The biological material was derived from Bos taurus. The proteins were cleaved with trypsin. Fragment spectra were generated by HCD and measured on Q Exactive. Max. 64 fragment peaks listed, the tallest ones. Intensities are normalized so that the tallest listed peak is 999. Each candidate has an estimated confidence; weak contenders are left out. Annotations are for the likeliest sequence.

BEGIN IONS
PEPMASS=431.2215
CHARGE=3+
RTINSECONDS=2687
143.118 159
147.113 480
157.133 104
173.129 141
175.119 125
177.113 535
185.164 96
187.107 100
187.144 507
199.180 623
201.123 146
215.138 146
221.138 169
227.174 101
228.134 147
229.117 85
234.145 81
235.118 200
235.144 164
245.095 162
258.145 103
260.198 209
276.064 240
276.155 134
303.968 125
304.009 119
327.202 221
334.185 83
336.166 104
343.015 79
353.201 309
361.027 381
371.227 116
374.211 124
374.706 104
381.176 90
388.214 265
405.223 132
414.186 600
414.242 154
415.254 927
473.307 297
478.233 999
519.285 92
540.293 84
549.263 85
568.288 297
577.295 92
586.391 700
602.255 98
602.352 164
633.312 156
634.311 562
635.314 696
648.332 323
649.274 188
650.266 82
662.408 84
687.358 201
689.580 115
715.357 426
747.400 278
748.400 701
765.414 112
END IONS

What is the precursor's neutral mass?
Evaluating 3 × (m/z − 1.00728) gives 1290.643 Da.

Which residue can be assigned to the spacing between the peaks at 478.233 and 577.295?
The gap amounts to 99.062; the matching residue is valine (V) at residue mass 99.068.

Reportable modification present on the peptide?
Yes, as follows: oxidation on M9.

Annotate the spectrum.
* 147.113 = y1+ +K
* 234.145 = y2+ +S
* 381.176 = y3+ +M(ox)
* 478.233 = y4+ +P
* 577.295 = y5+ +V
* 235.118 = b2+ +PH
* 334.185 = b3+ +V
* 405.223 = b4+ +A
* 568.288 = b5+ +Y
* 715.357 = b6+ +F
* 540.293 = a5+
* 687.358 = a6+

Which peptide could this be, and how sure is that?
1. PHVAYFVPM(ox)SK - very likely, 90%
2. PHVAYFVP(ox)MSK - long shot, 5%

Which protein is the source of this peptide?
Tyrosine--tRNA ligase, cytoplasmic (YARS1, Q29465), residues 48 to 58; it is shared, with other genes numbering 1.

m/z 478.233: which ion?
The identity of the m/z 478.233 peak is y4+: the last 4 residues (PMSK), charge 1+.

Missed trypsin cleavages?
Missed sites: 0.